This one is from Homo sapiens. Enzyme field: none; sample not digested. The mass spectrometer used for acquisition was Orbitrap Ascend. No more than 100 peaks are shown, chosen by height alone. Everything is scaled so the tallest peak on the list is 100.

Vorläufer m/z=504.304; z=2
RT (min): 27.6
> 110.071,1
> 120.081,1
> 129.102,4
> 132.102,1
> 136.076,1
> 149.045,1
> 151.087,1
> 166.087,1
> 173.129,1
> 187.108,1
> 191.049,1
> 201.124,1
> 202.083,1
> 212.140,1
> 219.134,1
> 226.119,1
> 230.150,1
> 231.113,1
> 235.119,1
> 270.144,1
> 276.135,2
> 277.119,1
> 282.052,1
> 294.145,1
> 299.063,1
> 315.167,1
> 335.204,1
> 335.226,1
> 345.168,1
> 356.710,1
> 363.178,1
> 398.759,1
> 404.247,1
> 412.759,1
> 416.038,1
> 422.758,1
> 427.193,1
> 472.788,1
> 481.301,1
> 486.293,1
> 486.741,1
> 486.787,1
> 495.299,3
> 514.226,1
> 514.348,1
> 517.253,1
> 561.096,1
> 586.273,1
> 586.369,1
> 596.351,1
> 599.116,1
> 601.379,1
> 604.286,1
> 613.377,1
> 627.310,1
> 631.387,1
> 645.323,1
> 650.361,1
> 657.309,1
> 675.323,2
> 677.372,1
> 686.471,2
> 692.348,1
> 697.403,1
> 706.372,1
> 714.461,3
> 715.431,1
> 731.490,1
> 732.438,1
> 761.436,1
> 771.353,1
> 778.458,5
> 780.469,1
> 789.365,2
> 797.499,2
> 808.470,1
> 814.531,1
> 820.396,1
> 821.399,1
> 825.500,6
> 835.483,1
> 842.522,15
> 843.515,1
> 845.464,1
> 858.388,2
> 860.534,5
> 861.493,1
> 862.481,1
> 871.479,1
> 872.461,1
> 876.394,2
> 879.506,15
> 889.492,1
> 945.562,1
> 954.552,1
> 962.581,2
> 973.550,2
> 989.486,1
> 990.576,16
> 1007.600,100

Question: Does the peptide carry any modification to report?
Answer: Modifications to report: none.

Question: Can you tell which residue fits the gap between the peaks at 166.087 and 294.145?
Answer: For a gap of 128.058, the match is glutamine (Q), with residue mass 128.059.

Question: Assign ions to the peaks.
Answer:
166.087 y1
294.145 y2
650.361 y5
778.458 y6
879.506 y7
230.150 b2
514.348 b4
601.379 b5
714.461 b6
842.522 b7
276.135 y2-H2O
277.119 y2-NH3
761.436 y6-NH3
861.493 y7-H2O
862.481 y7-NH3
212.140 b2-H2O
825.500 b7-NH3
412.759 b7-H2O++
686.471 a6
814.531 a7
495.299 prec-H2O++
1007.600 prec
120.081 imm. F

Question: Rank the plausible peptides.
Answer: KTKRSIQF [very strong, 99%]